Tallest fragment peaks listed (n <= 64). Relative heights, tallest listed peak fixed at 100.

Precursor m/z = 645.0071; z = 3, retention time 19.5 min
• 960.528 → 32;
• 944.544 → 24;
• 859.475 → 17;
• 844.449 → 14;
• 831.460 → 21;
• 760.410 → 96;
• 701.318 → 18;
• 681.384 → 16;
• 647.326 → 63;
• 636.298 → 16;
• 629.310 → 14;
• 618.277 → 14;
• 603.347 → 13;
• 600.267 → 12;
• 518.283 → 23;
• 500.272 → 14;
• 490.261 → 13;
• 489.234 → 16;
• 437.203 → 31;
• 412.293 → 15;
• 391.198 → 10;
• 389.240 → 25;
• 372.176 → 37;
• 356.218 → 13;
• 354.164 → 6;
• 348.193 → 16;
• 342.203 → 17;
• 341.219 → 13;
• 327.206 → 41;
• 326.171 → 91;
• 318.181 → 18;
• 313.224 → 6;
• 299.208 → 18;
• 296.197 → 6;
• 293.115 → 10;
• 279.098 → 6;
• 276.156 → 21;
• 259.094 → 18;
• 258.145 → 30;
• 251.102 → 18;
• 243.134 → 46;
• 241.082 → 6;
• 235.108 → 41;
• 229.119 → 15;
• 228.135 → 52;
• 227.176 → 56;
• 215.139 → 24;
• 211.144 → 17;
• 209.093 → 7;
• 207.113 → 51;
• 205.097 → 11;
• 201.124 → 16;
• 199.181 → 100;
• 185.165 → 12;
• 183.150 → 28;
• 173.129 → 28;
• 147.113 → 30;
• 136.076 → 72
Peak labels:
imm Y 136.076
y1 147.113
internal TV-28 173.129
internal PL-28 183.150
a2 199.181
internal TV 201.124
internal PL 211.144
internal LE-28 215.139
b2 227.176
internal LD 229.119
internal EE-18 241.082
internal LE 243.134
internal DY-28 251.102
y2-18 258.145
internal EE 259.094
y2 276.156
internal DY 279.098
internal YE 293.115
internal PLD 326.171
internal VIE 342.203
internal IEE-18 354.164
b3 356.218
internal IEE 372.176
y3 389.240
internal PLDY 489.234
y4-18 500.272
y4 518.283
internal PLDYE 618.277
y5-18 629.310
y5 647.326
b6 681.384
y6 760.410
b7 844.449
y7 859.475
y8 960.528
Match: LLEPLDYETVIEELEK
Estimated confidence: almost certain, 99%
Molecular formula: C88H141N17O31; Share of listed intensity explained: 69%; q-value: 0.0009; Source protein: Dedicator of cytokinesis protein 10 (DOCK10, Q96BY6); Protein positions: 47-62; Species: Homo sapiens; Order not fixed by the main ion series: P4-D6

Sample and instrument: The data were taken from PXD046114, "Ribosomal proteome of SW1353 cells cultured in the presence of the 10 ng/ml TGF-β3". The sample derives from Homo sapiens. Experimental condition: strain: SW1353; material: isolated ribosomes (cytoplasmic fraction); treatment: TGF-beta3; dose: 10 ng/ml; time: 3 days; medium: DMEM high glucose with 10% fetal calf serum; extract: sucrose cushion ribosome pellet. Protease used: trypsin. Spectra were acquired on Q Exactive HF.